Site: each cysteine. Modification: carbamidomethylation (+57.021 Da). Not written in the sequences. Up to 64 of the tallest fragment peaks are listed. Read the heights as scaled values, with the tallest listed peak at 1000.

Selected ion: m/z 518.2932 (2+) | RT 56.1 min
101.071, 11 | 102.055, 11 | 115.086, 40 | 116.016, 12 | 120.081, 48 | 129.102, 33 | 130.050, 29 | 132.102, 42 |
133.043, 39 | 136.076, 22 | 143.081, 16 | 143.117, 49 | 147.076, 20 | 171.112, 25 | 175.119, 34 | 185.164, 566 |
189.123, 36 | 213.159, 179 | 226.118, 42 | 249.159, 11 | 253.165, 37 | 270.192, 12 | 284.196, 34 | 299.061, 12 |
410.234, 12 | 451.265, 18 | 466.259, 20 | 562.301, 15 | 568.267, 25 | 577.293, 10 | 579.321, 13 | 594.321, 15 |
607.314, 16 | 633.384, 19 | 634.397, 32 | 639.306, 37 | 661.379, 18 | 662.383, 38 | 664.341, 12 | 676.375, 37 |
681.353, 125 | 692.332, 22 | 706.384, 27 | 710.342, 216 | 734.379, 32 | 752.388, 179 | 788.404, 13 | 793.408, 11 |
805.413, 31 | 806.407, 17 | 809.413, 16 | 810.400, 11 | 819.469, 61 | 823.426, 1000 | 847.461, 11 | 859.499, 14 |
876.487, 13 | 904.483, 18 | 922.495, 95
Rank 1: IVLAGDAAVGK + a sodium ion in place of a proton (+21.982 Da) (site open), probability 0.40; none of these, probability 0.60
Neutral mass: 1034.572 Da
Assigned peaks: 823.426 = y9 | 185.164 = a2 | 710.342 = y8 | 213.159 = b2 | 922.495 = y10 | 143.117 = internal-AV-CO | 115.086 = internal-AA-CO | 639.306 = y7 | 284.196 = internal-VLA | 129.102 = y1-H2O | 805.413 = y9-H2O | 171.112 = internal-AV | 692.332 = y8-H2O | 904.483 = y10-H2O | 806.407 = y9-NH3 | 143.081 = internal-AA

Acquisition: The study's record names Mycobacterium tuberculosis and Homo sapiens. Sample details: extract: FASP tryptic digest. Proteins were cut into peptides with trypsin. Fragment spectra were generated by HCD and measured on Q Exactive.